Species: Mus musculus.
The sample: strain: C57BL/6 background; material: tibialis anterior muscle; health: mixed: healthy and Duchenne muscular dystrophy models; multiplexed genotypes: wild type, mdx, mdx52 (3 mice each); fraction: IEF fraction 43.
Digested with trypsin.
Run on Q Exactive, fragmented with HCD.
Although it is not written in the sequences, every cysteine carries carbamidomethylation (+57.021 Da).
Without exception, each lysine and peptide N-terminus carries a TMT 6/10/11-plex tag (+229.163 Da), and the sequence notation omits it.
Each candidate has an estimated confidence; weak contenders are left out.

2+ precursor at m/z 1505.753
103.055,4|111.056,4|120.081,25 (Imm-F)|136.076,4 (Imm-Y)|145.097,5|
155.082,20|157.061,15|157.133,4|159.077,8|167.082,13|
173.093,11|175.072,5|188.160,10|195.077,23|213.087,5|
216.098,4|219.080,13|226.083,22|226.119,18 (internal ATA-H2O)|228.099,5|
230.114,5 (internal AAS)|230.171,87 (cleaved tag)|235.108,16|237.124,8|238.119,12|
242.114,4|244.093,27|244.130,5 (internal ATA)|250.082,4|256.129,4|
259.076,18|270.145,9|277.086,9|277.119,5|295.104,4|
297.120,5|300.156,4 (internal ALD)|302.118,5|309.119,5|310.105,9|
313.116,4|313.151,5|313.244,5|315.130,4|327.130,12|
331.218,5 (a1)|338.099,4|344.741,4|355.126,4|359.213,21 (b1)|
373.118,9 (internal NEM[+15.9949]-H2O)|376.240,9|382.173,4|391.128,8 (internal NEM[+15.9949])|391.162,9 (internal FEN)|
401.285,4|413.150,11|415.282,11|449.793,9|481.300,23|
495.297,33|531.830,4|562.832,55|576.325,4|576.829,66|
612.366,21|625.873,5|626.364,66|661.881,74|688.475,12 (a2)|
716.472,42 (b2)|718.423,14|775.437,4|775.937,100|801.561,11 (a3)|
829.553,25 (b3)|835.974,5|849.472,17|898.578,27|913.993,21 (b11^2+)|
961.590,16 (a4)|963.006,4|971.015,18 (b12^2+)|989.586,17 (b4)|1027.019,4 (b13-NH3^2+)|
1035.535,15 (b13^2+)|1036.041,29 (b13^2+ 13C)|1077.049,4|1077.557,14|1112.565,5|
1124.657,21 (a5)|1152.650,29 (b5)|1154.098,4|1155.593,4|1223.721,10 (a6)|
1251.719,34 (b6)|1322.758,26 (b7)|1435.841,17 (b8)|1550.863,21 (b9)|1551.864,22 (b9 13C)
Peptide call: EKLCYVALDFENEM[+15.9949]ATAASSSSL
Confidence: almost certain
Matched intensity: 38% | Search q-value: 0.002 | Measured neutral mass: 3009.491 Da